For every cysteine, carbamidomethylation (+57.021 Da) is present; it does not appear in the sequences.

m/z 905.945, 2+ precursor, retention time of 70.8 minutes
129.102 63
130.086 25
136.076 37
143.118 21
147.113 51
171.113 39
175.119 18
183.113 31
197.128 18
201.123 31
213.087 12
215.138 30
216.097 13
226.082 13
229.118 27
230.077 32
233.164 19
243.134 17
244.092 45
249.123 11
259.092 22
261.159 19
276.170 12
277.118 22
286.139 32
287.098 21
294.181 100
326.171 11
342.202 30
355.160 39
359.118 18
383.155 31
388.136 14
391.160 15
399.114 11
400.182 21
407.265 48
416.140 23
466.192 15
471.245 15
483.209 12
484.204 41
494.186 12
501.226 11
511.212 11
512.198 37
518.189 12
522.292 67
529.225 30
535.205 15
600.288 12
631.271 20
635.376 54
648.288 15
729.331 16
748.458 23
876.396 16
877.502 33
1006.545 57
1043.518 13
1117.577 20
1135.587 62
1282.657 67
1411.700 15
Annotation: 147.113 -> y1 +K, 294.181 -> y2 +F, 407.265 -> y3 +I, 522.292 -> y4 +D, 635.376 -> y5 +L, 748.458 -> y6 +I, 877.502 -> y7 +E, 1006.545 -> y8 +E, 1135.587 -> y9 +E, 1282.657 -> y10 +F, 1411.700 -> y11 +E, 171.113 -> b2 +LG, 286.139 -> b3 +D, 400.182 -> b4 +N, 529.225 -> b5 +E, 129.102 -> y1-H2O, 130.086 -> y1-NH3, 276.170 -> y2-H2O, 1117.577 -> y9-H2O, 383.155 -> b4-NH3, 511.212 -> b5-H2O, 512.198 -> b5-NH3, 143.118 -> a2, 501.226 -> a5, 201.123 -> LD-CO internal, 215.138 -> EI-CO internal, 216.097 -> NE-CO internal, 226.082 -> NE-H2O internal, 229.118 -> LD internal, 230.077 -> DN internal, 233.164 -> IF-CO internal, 243.134 -> EI internal, 244.092 -> NE internal, 249.123 -> EF-CO internal, 259.092 -> EE internal, 261.159 -> IF internal, 277.118 -> EF internal, 287.098 -> GDN internal, 342.202 -> ILD internal, 359.118 -> DNE internal, 388.136 -> EEE internal, 391.160 -> NEF internal, 416.140 -> GDNE internal, 471.245 -> EILD internal, 535.205 -> EFEE internal
Proposed peptides: {"LGDNEFEEEILDIFK": "confident"}
Modified residues: none | Monoisotopic mass: 1809.8673 Da | Intensity explained: 79% | Bond coverage: 13 of 14 | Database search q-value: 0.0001 | Observed mass: 1809.875 Da | Residues whose order the peaks leave open: L1-G2

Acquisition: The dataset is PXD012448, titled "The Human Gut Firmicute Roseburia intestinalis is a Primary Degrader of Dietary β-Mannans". Sample origin: Roseburia intestinalis L1-82. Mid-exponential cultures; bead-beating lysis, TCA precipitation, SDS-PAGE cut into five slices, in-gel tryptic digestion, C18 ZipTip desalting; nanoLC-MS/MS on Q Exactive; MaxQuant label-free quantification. Experimental condition: strain: L1-82; genome: PRJNA30005; medium: YCFA with 0.5% glucose; time: mid-exponential phase. The proteins underwent trypsin digestion. Measured on Q Exactive (HCD).